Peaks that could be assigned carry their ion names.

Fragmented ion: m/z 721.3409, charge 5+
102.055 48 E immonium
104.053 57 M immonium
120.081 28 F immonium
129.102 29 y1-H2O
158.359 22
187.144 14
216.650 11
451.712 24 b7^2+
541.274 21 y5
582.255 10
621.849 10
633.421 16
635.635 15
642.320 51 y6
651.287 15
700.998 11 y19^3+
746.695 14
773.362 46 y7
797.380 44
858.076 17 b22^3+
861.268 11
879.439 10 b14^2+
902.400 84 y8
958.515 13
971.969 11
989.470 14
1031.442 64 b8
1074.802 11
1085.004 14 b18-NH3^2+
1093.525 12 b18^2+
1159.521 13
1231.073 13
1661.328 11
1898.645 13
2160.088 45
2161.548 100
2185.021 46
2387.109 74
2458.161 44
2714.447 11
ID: M[+15.9949]HQFDKVEMVQIVRPEDSMAALEEMTGHAEK
Confidence in the match: toss-up
Close rivals: MHQFDKVEM[+15.9949]VQIVRPEDSMAALEEMTGHAEK - long shot
The peaks do not settle the modification site.
From protein: Serine--tRNA ligase (serS, P0A8L3)
Position in protein: 284-314
Organism: Escherichia coli

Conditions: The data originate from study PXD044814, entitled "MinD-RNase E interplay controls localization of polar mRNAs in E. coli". This one is from Escherichia coli. Sample conditions: strain: chi1488 (minicell-producing); material: minicells (cell poles); extract: anti-GFP pull-down of MS2-GFP-bound RNA, on-bead tryptic digest. Proteins were digested with trypsin. Which instrument? Q Exactive Plus. Charge deconvolution was applied to those fragments whose charge was readable.